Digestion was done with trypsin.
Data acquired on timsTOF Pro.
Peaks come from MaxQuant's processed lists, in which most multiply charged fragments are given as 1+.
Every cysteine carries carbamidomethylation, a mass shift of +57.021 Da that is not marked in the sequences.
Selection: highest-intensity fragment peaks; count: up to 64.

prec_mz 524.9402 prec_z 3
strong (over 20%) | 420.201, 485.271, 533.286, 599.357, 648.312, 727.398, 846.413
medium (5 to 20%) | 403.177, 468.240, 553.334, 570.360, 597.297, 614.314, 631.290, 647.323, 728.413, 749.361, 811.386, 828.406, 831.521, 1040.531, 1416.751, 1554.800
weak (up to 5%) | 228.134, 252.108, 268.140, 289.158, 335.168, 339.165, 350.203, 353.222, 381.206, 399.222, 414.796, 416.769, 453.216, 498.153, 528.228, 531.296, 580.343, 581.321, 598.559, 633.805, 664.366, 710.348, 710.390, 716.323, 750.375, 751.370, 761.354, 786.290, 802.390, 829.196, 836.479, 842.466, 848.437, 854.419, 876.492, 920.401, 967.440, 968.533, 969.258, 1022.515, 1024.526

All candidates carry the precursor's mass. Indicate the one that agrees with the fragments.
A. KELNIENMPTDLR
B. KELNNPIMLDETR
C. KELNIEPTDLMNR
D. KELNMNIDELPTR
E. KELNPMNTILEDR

C. The matched b and y ions number 3 for A, 1 for B, 9 for C, 1 for D and 1 for E.

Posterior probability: 0.99
Fragment ions: 228.134 (LN internal) | 289.158 (y(2)) | 403.177 (y(3)-NH3) | 420.201 (y(3)) | 468.240 (b(4)-NH3) | 485.271 (b(4)) | 533.286 (y(4)) | 580.343 (b(5)-H2O) | 631.290 (y(5)-NH3) | 648.312 (y(5)) | 727.398 (b(6)) | 749.361 (y(6)) | 828.406 (y(7)-H2O) | 846.413 (y(7)) | 1022.515 (b(9)-H2O) | 1040.531 (b(9))